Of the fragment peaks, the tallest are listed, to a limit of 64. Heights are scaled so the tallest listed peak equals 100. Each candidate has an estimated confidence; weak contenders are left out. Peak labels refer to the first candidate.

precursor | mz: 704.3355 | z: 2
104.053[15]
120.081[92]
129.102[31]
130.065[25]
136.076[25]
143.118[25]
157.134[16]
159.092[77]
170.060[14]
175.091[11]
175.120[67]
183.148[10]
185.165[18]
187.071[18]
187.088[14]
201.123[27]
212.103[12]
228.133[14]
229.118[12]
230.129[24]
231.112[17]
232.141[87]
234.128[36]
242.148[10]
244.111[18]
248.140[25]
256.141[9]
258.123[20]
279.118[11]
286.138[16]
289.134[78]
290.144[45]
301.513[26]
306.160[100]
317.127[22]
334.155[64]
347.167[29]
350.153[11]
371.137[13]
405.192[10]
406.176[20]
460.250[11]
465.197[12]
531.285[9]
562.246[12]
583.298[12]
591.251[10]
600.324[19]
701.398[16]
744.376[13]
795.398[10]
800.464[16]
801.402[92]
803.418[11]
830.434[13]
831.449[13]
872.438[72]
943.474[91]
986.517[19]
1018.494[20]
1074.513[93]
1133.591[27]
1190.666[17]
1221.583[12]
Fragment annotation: 104.053 (Imm-M), 120.081 (Imm-F), 159.092 (Imm-W), 175.120 (y(1)), 230.129 (internal WA-CO), 258.123 (internal WA), 279.118 (internal FM), 306.160 (a(2)), 334.155 (b(2)), 350.153 (internal FMA), 465.197 (b(3)), 583.298 (y(5)-NH3), 600.324 (y(5)), 744.376 (y(7)), 801.402 (y(8)), 872.438 (y(9)), 943.474 (y(10)), 1074.513 (y(11)), 1221.583 (y(12))
Ranking:
- WFMAAGGSPWAAR (prob. 99%)
Mods: none
Error: +0.8 ppm
Matched intensity: 49%
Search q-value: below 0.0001
Source protein: Isoleucine--tRNA ligase (ileS, A0ABY6I3Z1)
Organism: Streptomyces peucetius
Stretches of unproven order: G7-S8, P9-A12

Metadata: Origin (species): Streptomyces peucetius subsp. caesius. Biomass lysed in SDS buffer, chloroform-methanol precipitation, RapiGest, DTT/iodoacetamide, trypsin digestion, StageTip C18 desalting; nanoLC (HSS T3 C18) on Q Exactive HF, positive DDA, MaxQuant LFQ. Proteolysis: trypsin. The mass spectrometer used was Q Exactive HF, with HCD as the fragmentation method.